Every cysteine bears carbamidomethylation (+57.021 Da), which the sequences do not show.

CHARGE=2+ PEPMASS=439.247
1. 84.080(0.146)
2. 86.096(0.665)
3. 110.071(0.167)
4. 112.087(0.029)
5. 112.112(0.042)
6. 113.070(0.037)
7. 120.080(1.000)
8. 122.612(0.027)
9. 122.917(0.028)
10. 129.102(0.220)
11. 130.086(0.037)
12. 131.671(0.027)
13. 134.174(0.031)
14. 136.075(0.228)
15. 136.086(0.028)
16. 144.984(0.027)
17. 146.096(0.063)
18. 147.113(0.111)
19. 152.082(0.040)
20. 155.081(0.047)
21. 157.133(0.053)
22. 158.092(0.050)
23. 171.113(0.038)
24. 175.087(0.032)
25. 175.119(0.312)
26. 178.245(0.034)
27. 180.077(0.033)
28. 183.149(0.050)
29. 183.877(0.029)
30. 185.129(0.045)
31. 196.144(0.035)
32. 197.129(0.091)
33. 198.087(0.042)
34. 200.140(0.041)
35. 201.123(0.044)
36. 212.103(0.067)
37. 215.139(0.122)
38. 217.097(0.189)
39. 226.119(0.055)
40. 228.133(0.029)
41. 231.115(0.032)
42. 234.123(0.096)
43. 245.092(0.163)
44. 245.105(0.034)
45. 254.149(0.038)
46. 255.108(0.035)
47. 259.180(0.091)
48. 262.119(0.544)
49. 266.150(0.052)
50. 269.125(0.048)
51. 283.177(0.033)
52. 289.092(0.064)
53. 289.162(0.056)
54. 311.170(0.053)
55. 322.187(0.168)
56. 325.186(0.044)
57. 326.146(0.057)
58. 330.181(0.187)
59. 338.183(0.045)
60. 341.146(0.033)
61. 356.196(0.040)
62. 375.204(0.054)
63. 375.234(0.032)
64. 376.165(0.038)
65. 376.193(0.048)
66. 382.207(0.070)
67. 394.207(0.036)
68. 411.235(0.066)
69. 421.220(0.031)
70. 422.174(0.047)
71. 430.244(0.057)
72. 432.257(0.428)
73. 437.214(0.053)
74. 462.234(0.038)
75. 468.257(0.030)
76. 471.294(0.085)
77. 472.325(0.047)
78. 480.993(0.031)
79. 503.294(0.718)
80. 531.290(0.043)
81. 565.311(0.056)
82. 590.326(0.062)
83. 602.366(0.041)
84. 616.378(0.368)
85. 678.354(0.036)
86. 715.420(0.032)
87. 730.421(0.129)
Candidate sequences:
1. FNIAGTVR (0.99)
Modified residues: none; Chemical formula: C39H64N12O11; Monoisotopic mass: 876.4818 Da; Explained intensity: 54%; Backbone bonds with an ion: 6 of 7; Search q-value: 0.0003; Observed mass: 876.479 Da
Ion assignments:
F immonium 120.080
y5 503.294
L/I immonium 86.096
b2 262.119
y4 432.257
y6 616.378
y1 175.119
b2-NH3 245.092
y7 730.421
a2 234.123
parent-H2O(2+) 430.244
b3 375.204
internal IA-CO 157.133
y1-NH3 158.092
internal IA 185.129
internal TV 201.123
internal NI-CO 200.140
y3 375.234
internal NI 228.133
R-NH3 immonium 112.087

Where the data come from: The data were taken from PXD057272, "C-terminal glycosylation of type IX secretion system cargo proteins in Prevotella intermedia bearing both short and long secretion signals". Sample organism: Prevotella intermedia ATCC 25611 = DSM 20706. Experimental condition: strain: ATCC 25611; medium: brain-heart infusion and tryptic soy broth with hemin, vitamin K and cysteine; time: 24 h growth. Protein digestion was performed with trypsin. For these measurements the instrument was Orbitrap Fusion Lumos.